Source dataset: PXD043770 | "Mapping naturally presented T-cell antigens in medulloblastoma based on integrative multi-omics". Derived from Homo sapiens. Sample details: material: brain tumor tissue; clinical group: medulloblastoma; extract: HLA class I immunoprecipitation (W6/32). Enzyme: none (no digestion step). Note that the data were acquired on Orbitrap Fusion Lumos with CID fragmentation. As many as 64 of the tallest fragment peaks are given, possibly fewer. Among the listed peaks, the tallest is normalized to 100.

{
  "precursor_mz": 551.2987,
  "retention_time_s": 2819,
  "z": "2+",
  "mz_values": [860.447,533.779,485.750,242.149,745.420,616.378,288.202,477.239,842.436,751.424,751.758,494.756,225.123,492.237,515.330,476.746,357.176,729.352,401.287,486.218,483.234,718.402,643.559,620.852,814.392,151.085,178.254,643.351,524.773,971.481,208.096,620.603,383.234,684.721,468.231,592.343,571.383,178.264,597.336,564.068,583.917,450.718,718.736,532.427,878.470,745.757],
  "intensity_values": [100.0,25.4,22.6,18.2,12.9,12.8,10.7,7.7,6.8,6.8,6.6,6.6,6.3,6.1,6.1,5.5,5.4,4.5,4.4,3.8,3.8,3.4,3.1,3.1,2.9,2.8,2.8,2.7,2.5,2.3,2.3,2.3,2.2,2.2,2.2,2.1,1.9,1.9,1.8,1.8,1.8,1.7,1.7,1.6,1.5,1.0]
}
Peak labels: y2 288.202; y3 401.287; y4 515.330; y5 616.378; y6 745.420; y7 860.447; y8²⁺ 494.756; b2 242.149; b3 357.176; b4 486.218; b7 814.392; b8²⁺ 485.750; y7-H2O 842.436; y8-NH3 971.481; b2-NH3 225.123; b8-H2O²⁺ 476.746; b8-NH3²⁺ 477.239
Likeliest peptide: LQDETNLRL (confident, 99%)
Mods: none; Calculated monoisotopic mass: 1100.5826 Da; Precursor mass error: +0.2 ppm; Share of listed intensity explained: 69%; Protein: Glial fibrillary acidic protein (GFAP, P14136); Organism: Homo sapiens; Order taken from the database: none